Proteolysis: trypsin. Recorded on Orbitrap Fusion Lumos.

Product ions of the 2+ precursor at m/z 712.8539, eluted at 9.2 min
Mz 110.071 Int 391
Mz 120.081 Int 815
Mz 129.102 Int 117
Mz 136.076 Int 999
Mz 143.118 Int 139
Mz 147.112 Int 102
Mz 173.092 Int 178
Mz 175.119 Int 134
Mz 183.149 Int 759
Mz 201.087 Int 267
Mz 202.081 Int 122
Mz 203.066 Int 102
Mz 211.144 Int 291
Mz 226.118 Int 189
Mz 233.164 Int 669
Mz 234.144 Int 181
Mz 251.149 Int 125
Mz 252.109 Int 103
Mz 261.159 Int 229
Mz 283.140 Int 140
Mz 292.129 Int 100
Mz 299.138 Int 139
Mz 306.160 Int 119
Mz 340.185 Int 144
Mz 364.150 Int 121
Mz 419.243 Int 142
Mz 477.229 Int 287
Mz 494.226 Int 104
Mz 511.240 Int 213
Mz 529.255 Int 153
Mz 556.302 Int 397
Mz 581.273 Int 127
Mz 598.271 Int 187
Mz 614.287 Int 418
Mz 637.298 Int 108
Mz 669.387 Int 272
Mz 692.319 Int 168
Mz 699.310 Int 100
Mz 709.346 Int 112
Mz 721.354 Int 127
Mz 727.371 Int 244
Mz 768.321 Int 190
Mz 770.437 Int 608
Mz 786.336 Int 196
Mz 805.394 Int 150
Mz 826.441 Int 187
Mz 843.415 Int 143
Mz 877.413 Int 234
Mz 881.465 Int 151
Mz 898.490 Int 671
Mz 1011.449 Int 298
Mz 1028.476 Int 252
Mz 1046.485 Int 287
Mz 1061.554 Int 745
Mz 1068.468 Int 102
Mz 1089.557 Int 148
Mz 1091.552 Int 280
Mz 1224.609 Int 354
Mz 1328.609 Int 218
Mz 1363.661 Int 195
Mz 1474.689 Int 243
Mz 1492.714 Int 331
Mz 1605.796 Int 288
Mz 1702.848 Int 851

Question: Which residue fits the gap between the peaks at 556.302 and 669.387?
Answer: A residue mass of 113.084, that of leucine or isoleucine (L/I), matches the observed gap of 113.085.

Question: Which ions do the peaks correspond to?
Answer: imm H = 110.071, imm Y = 136.076, a2 = 173.092, y1 = 175.119, b2 = 201.087, y2 = 306.160, b3 = 364.150, y3 = 419.243, y4 = 556.302, y5 = 669.387, y6 = 770.437, y7-NH3 = 881.465, y7 = 898.490, y8 = 1061.554, y9 = 1224.609

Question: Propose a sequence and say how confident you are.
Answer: EAYYQTLHLMR (prob. 99%)
Another precursor seems to contribute: FLSAQSHSTSPQGLDSPLPLEGSGAHQVLHNESK (5+), giving y1 = 147.112, y2 = 234.144, b2 = 261.159, y4 = 477.229, y5 = 614.287, y6 = 727.371, y7 = 826.441, b10 = 1046.485, y9 = 1091.552, y13 = 1363.661, y14 = 1492.714, y15 = 1605.796, y16 = 1702.848